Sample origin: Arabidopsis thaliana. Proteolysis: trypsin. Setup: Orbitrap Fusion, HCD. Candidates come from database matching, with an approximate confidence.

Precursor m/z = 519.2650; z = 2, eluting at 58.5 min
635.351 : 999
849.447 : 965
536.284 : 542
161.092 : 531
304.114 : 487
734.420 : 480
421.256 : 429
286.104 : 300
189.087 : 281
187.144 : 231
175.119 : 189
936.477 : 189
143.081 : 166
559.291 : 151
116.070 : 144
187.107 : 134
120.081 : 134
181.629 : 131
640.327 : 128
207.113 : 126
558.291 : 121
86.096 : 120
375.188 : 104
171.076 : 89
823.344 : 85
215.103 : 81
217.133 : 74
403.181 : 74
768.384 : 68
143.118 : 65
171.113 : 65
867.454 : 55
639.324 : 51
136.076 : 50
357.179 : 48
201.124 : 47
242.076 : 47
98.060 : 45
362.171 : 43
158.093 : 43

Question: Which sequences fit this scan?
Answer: TSDVVDFVR [99%]

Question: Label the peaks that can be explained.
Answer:
120.081: imm(F)
158.093: y1-NH3
161.092: a2
171.076: b2-H2O
175.119: y1
187.107: int DV-CO
189.087: b2
215.103: int DV
286.104: b3-H2O
304.114: b3
362.171: int VDF
375.188: a4
403.181: b4
421.256: y3
536.284: y4
635.351: y5
734.420: y6
849.447: y7
936.477: y8

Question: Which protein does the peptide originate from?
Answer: 26S proteasome non-ATPase regulatory subunit 1 homolog A (RPN2A, O48844), residues 686 to 694; number of other genes with the same peptide: 5.

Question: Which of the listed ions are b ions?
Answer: b2, b3 and b4.